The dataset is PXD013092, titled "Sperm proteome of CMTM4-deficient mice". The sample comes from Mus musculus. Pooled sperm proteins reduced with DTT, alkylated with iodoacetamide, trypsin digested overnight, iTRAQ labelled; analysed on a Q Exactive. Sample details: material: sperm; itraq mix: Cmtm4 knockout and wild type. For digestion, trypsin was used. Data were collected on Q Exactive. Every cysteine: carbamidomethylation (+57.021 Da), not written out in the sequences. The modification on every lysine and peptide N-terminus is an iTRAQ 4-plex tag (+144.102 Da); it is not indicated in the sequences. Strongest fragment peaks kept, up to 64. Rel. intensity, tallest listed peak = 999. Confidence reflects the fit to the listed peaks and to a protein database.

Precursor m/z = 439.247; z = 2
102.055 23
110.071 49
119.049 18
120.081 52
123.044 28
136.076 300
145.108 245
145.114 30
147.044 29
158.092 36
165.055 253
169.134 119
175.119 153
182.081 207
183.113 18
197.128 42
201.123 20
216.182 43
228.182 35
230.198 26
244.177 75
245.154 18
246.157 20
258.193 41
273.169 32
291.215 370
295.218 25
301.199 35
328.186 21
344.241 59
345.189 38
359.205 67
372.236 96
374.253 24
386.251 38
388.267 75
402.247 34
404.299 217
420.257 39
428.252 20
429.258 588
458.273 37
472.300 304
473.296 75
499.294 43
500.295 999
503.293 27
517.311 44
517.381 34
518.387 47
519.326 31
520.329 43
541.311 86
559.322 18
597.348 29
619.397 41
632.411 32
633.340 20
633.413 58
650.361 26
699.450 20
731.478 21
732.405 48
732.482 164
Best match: VGAGAPVY
Chance of being right: 99%
Modified residues: only the fixed ones; Elemental formula: C38[13C]3H64N9[15N]O11; Monoisotopic mass: 876.4827 Da; Backbone bonds with an ion: 7 of 7; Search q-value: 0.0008; Precursor neutral mass: 876.479 Da
Peak identities: {"immonium Y": 136.076, "cleaved tag": 145.108, "int PV-CO": 169.134, "y1": 182.081, "int PV": 197.128, "a1": 216.182, "b1": 244.177, "b2": 301.199, "a3": 344.241, "b3": 372.236, "b4": 429.258, "a5": 472.300, "b5": 500.295, "b6": 597.348}